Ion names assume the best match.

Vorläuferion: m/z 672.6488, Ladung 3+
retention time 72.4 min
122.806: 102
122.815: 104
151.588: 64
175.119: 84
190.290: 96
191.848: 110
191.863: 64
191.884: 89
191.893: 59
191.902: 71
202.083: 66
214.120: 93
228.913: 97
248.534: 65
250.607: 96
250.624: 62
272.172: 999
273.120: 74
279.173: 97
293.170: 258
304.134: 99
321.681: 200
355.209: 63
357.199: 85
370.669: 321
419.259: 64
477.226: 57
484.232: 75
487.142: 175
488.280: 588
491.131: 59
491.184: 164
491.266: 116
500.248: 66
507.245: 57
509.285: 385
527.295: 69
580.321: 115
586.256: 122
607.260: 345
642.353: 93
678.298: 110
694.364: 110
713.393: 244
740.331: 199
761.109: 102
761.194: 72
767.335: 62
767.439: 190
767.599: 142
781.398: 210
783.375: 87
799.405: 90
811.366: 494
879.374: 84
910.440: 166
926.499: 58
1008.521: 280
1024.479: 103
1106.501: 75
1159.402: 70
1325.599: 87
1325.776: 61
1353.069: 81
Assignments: {"y1 +R": 175.12, "y2 +P": 272.17, "y5 +PGT[Phospho]": 607.26, "y5 2+": 304.13, "y6 +A": 678.30, "y8 +SN": 879.37, "y11 +GGL": 1106.50, "b1 +[TMTpro]-N": 419.26, "b2 +S[Phospho]": 586.26, "b4 +PG": 740.33, "b5 +A": 811.37, "b6 +V": 910.44, "b8 +GG": 1024.48, "y3-H3PO4": 355.21, "y5-H3PO4": 509.29, "y6-H3PO4": 580.32, "y7-H3PO4": 694.36, "y8-H3PO4": 781.40, "y11-H3PO4": 1008.52, "b2-H3PO4": 488.28, "b4-H3PO4": 642.35, "b5-H3PO4": 713.39, "b8-H3PO4": 926.50, "a5": 783.38, "internal-SN": 202.08, "internal-VGG": 214.12, "internal-SNA": 273.12}
Candidate peptides:
1. [TMTpro]-NS[Phospho]PGAVGGLSNAPGT[Phospho]PR: very strong
Mods: a TMTpro tag on the N-terminus, phosphorylation on S2 and phosphorylation on T15
Chemical formula: C72[13C]7H133N23[15N]2O32P2
Precursor mass error: +2.3 ppm
Intensity explained: 59%
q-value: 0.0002
Observed mass: 2014.925 Da
Stretches of unproven order: P3-G4, S10-N11, P13-T15

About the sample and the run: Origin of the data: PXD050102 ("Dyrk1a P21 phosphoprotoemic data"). Origin (species): Mus musculus. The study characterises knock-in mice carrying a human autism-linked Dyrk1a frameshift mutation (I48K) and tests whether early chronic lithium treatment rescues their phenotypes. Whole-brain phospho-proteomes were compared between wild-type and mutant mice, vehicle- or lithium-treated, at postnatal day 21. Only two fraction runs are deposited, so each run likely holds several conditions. Conditions of this sample: material: whole brain; time: postnatal day 21; extract: phosphopeptide immunoaffinity enrichment. The protein sample was treated with trypsin for digestion. The fragmentation method was HCD, and the measurements were made on Orbitrap Fusion.